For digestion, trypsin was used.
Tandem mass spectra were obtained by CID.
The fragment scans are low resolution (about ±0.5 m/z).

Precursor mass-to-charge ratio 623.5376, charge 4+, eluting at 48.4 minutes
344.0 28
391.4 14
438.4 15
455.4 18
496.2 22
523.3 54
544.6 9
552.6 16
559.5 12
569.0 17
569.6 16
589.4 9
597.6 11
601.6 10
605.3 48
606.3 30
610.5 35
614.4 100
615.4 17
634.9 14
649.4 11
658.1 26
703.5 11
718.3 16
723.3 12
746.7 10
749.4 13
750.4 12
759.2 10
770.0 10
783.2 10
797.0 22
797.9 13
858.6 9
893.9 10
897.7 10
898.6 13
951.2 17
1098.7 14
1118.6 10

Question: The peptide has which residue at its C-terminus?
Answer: Arginine (R).

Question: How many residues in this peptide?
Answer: The peptide is 21 residues long.

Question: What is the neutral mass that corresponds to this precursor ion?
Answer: Using (m/z − 1.00728) × 4, the mass is 2490.121 Da.

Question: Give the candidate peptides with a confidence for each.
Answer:
#1 FTHPEWTTSNLTHYANAESER, very strong

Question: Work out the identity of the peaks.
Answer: 658.1 [b11^2 or b17^3], 797.0 [y14^2], 951.2 [b16^2], 391.4 [y3], 746.7 [y13^2], 893.9 [b15^2], 601.6 [b10^2], 544.6 [b9^2], 858.6 [b14^2], 589.4 [y10^2]

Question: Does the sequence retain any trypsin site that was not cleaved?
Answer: No, none.